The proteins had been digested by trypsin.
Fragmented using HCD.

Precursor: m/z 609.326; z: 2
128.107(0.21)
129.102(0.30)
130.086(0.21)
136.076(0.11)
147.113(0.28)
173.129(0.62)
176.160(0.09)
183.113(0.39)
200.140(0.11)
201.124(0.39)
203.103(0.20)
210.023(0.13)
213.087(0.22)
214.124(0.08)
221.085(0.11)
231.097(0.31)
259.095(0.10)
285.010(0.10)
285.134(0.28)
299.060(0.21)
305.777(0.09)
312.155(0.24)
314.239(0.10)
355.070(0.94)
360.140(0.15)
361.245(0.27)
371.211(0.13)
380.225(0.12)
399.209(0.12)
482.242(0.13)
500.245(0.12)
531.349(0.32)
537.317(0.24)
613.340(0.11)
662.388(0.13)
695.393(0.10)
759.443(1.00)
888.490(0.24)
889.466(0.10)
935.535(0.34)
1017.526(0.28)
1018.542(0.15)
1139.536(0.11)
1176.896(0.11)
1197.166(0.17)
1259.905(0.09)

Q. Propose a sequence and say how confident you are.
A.
  VTEEPMGITLK [0.99]

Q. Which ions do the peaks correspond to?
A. 147.113 (y1), 361.245 (y3), 531.349 (y5), 662.388 (y6), 759.443 (y7), 380.225 (y7++), 888.490 (y8), 1017.526 (y9), 201.124 (b2), 129.102 (y1-H2O), 130.086 (y1-NH3), 183.113 (b2-H2O), 312.155 (b3-H2O), 173.129 (a2), 203.103 (int TE-CO), 213.087 (int TE-H2O), 231.097 (int TE), 259.095 (int EE), 360.140 (int TEE), 613.340 (int PMGITL)